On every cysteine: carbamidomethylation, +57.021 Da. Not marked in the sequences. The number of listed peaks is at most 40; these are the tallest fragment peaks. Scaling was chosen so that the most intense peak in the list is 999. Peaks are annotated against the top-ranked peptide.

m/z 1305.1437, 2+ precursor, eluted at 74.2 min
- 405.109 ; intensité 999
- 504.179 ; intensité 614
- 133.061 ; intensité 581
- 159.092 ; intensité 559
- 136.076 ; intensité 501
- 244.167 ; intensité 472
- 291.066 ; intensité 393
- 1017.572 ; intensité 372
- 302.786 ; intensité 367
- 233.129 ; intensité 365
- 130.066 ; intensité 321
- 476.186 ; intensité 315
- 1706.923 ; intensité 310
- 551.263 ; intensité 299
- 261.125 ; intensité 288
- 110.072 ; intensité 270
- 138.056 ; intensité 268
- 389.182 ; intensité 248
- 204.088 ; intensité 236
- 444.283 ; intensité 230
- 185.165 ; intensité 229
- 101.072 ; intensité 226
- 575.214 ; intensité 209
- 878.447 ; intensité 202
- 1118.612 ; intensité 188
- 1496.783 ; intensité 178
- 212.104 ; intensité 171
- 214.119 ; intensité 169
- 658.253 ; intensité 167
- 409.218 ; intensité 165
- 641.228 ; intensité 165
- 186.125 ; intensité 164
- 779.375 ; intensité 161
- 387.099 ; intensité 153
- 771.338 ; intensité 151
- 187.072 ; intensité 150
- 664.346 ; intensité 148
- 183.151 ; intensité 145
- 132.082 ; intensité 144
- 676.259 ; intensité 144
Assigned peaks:
y2 +PK: 244.167
y4 +SL: 444.283
y9: 1017.572
y10 +T: 1118.612
b3 +CEN[+0.9840]: 405.109
b4 +V: 504.179
b5 +A: 575.214
b6 +T: 676.259
b3-H2O: 387.099
b6-H2O: 658.253
b7-H2O: 771.338
a4: 476.186
ID: CEN[+0.9840]VATLDPITFETPESFISLPK
Assignment confidence: 70%
Precursor neutral mass: 2608.273 Da

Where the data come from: Organisms in this study: Mus musculus and Rattus norvegicus. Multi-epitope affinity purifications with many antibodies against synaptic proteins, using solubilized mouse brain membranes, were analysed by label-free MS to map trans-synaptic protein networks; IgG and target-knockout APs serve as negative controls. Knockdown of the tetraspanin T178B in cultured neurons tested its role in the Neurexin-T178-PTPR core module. Enzyme used for proteolysis: trypsin. The technique used to fragment the peptides was HCD.